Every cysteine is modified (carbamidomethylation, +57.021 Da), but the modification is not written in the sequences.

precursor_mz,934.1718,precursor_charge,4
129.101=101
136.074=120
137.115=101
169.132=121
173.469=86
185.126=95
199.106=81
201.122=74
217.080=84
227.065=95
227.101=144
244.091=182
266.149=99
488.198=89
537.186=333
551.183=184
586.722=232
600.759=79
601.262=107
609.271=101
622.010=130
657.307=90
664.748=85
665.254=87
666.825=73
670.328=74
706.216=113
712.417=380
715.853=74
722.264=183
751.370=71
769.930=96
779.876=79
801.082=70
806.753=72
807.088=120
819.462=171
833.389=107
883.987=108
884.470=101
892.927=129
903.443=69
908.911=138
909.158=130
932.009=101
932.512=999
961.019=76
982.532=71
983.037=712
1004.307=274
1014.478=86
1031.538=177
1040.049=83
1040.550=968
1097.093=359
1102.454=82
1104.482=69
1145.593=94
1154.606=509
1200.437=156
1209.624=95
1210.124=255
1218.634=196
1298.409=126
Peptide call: K[Label:13C(6)15N(2)]GS[Phospho]DDDGGDS[Phospho]PVQDIDTPEVDLYQLQVNTLR[Label:13C(6)15N(4)]R[Label:13C(6)15N(4)]
Estimated probability: 99%
Theoretical neutral mass: 3732.6552 Da
Mass error: +0.8 ppm
Backbone bonds with an ion: 12 of 31
From protein: Histone deacetylase complex subunit SAP30 (SAP30, O75446)
Location: 129-160
Observed mass: 3732.658 Da
Fragment ions: 136.074 -> Imm-Y, 185.126 -> y1, 199.106 -> internal TP, 217.080 -> internal DT, 227.101 -> internal PE, 244.091 -> internal QD, 551.183 -> b11-H3PO4(2+), 622.010 -> y15(3+), 664.748 -> b13-H3PO4(2+), 665.254 -> b13-H3PO4(2+) isotope, 706.216 -> b6, 712.417 -> y11(2+), 769.930 -> y12(2+), 819.462 -> y13(2+), 883.987 -> y14(2+), 932.512 -> y15(2+), 983.037 -> y16(2+), 1004.307 -> b10-H3PO4, 1031.538 -> y17-H2O(2+), 1040.550 -> y17(2+), 1097.093 -> y18(2+), 1145.593 -> y19-H2O(2+), 1154.606 -> y19(2+), 1200.437 -> b12-H3PO4, 1209.624 -> y20-H2O(2+), 1210.124 -> y20-NH3(2+), 1218.634 -> y20(2+), 1298.409 -> b12

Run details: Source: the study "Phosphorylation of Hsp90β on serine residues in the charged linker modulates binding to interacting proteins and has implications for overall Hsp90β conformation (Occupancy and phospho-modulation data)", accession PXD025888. Sample origin: Homo sapiens. The instrument was Orbitrap Fusion.